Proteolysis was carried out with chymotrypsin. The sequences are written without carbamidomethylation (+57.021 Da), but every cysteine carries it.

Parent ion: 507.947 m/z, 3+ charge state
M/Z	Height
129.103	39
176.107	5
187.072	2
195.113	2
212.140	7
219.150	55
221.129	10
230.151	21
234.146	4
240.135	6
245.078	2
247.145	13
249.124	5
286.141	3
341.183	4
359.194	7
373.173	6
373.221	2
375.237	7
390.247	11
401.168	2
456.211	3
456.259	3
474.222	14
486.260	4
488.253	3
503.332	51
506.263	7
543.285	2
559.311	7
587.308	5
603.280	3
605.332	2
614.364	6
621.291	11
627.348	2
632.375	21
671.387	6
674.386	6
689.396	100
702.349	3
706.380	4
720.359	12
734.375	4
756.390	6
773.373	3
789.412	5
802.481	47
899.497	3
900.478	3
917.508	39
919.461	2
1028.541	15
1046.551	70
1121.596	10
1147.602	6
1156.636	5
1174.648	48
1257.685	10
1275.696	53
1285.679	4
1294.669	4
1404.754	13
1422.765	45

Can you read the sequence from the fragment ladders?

The 3+ precursor ion, m/z 507.947, has neutral mass 1520.819 Da.

y ladder from the C-terminus, baseline water + proton = 19.018:
y2 234.146: +215.128 = a mass that would fit K + S
y3 390.247: +156.101 = R
y4 503.332: +113.085 = L/I
y5 632.375: +129.043 = E
y6 689.396: +57.021 = G
y7 802.481: +113.085 = L/I
y8 917.508: +115.027 = D
y9 1046.551: +129.043 = E
y10 1174.648: +128.097 = K
y11 1275.696: +101.048 = T
y12 1422.765: +147.069 = F
Gap between the last y ion and the whole peptide (MH+): 99.06 = V

b ions in order from the N-terminus, measured from a proton (1.007):
b2 247.145: +246.138 = a mass that would fit F + V
b? 605.332: +358.187 = an open gap
b? 720.359: +115.027 = D

Partial sequence: VFTKEDLGELR[gap 215.128]. L stands for leucine or isoleucine, which have the same mass.

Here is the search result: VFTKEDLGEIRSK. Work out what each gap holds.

215.128 Da is SK, whose residues add up to 215.127.
The whole peptide comes to 1520.820 Da, against 1520.819 measured.

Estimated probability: 99%
Ion assignments: y1-H2O 129.103 | int(GE) 187.072 | int(TK-H2O) 212.140 | a2 219.150 | int(FT-CO) 221.129 | int(TK) 230.151 | y2 234.146 | int(ED) 245.078 | b2 247.145 | int(FT) 249.124 | int(DLG) 286.141 | int(TKE-H2O) 341.183 | int(TKE) 359.194 | int(KED) 373.173 | y3-NH3 373.221 | y3 390.247 | int(GEIR) 456.259 | int(TKED) 474.222 | int(KEDL) 486.260 | y4 503.332 | int(FTKE) 506.263 | b5 605.332 | y5-H2O 614.364 | y5 632.375 | y6-H2O 671.387 | y6 689.396 | b6-H2O 702.349 | b6 720.359 | y7 802.481 | y8-H2O 899.497 | y8-NH3 900.478 | y8 917.508 | y9-H2O 1028.541 | y9 1046.551 | y10-H2O 1156.636 | y10 1174.648 | y11-H2O 1257.685 | y11 1275.696 | y12-H2O 1404.754 | y12 1422.765